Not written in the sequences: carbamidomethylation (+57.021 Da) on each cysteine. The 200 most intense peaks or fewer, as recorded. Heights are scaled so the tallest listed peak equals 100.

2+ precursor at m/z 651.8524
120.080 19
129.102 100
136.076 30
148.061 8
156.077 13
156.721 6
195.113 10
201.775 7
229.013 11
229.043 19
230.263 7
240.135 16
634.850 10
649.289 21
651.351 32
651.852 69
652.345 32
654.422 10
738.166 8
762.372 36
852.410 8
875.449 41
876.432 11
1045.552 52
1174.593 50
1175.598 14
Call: KEGLLLWCQR [99%]
Error: -0.9 ppm
Backbone bonds with an ion: 5 of 9
Order taken from the database: G3-L4, W7-R10
Assigned peaks: y4+ 649.289, y5+ 762.372, y6+ 875.449, y8+ 1045.552, y9+ 1174.593, b6+ 654.422, b2-H2O+ 240.135, prec++ 651.852, y9+ isotope 1175.598

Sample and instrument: Organism(s): Homo sapiens. Sample conditions: material: frontal cortex; clinical group: Alzheimer's disease. The protein sample was treated with Lys-N for digestion. Data were collected with HCD fragmentation on Orbitrap Eclipse.